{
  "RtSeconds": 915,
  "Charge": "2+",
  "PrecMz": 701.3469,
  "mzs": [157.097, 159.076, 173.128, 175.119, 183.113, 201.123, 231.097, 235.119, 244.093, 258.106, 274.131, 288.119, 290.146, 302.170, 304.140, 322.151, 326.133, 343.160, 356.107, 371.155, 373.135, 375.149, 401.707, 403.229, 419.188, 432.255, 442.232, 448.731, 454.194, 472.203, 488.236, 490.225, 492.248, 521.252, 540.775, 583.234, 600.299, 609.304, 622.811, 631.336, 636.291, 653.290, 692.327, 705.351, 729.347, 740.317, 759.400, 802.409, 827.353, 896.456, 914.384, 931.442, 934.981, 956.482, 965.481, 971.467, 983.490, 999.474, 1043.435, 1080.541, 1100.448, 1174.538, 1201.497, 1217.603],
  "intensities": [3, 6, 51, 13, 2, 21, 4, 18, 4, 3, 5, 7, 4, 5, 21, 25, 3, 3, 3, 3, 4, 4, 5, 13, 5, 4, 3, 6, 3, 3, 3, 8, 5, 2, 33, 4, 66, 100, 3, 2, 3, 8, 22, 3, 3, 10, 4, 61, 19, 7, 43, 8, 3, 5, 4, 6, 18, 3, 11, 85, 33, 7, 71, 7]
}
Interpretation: SPHPSHQIDVER
Chance of being right: 99%
Modifications: none
Formula: C59H92N20O20
Intensity explained: 47%
Bonds covered: 8 of 11
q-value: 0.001
From protein: Mediator of RNA polymerase II transcription subunit 28 (MED28, Q9LFA5)
Protein's organism: Arabidopsis thaliana
Order not shown by the fragments: S1-P2, I8-D9, V10-E11
Assignments: 175.119 -> y1, 403.229 -> y3, 631.336 -> y5, 759.400 -> y6, 896.456 -> y7, 448.731 -> y7 2+, 983.490 -> y8, 492.248 -> y8 2+, 1080.541 -> y9, 540.775 -> y9 2+, 1217.603 -> y10, 609.304 -> y10 2+, 322.151 -> b3, 965.481 -> y8-H2O, 600.299 -> y10-H2O 2+, 304.140 -> b3-H2O, 157.097 -> a2, 235.119 -> PH internal

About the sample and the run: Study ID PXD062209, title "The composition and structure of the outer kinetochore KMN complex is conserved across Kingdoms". Sampled organism(s): Arabidopsis thaliana. Recorded for this sample: material: cell suspension culture; extract: GSrhino affinity purification, on-bead digest. Proteolysis was carried out with trypsin. The mass spectrometer was Q Exactive.